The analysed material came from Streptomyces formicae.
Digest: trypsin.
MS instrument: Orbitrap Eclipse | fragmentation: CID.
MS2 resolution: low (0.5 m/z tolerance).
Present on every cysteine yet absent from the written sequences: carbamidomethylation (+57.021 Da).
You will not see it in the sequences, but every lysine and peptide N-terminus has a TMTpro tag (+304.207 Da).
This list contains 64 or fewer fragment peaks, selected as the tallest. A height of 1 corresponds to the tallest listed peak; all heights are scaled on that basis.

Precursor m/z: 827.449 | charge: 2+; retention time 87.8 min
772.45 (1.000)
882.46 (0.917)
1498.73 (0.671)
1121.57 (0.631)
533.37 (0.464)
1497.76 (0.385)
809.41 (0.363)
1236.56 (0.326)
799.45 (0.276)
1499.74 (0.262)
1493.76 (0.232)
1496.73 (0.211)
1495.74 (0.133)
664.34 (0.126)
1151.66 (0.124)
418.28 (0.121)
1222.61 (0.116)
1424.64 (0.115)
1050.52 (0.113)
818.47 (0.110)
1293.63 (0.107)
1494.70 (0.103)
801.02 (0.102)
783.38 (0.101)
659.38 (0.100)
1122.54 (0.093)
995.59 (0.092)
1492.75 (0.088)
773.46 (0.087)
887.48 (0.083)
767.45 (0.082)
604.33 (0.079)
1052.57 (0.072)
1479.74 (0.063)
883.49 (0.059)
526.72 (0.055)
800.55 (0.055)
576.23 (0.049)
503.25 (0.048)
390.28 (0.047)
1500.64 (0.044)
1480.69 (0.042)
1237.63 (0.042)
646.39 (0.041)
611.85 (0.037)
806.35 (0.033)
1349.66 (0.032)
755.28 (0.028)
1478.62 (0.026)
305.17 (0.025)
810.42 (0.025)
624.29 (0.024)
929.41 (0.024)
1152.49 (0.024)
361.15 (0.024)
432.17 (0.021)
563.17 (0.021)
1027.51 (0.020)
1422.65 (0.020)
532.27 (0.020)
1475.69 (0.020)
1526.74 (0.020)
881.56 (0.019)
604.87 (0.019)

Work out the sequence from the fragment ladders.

Precursor m/z = 827.449, charge = 2+, neutral mass = 1652.883 Da.

y series (read from the C-terminus; start 19.018, water plus a proton):
y2 361.15: +342.13 = possibly R + W
y3 432.17: +71.02 = A
y4 503.25: +71.08 = A
y? 659.38: +156.13 = possibly R, or G + V
y? 772.45: +113.07 = L/I
y? 887.48: +115.03 = D
y? 1050.52: +163.04 = Y
y? 1121.57: +71.05 = A
y? 1236.56: +114.99 = D
Beyond the last y ion, up to the whole peptide (MH+): 417.33 = L/I with the terminal +304.21

b series read N-terminus first; origin at a proton (1.007):
b1 418.28: +417.27 = L/I with the terminal +304.21
b2 533.37: +115.09 = D
b3 604.33: +70.96 = A
b4 767.45: +163.12 = Y
b5 882.46: +115.01 = D
b6 995.59: +113.13 = L/I
b7 1052.57: +56.98 = G
b8 1151.66: +99.09 = V
b9 1222.61: +70.95 = A
b10 1293.63: +71.02 = A
b11 1479.74: +186.11 = W
The whole peptide (MH+ - H2O) lies 156.14 above the last b ion, matching R

Record: peptide LDAYDIGVAAWR, matched; mass 1652.885 Da, calculated. The steps do not tell L from I, so the letters chosen there are not shown by the ladders.

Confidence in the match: confident
Fragment assignments: y2 361.15, a1 390.28, b1 418.28, y3 432.17, y4 503.25, b2 533.37, b3 604.33, y6 659.38, b4 767.45, y7 772.45, y7+i 773.46, prec-H2O(2+) 818.47, b5 882.46, b5+i 883.49, y8 887.48, b6 995.59, y9 1050.52, b7 1052.57, y10 1121.57, y10+i 1122.54, b8 1151.66, b8+i 1152.49, b9 1222.61, y11 1236.56, y11+i 1237.63, b10 1293.63, b11 1479.74, b11+i 1480.69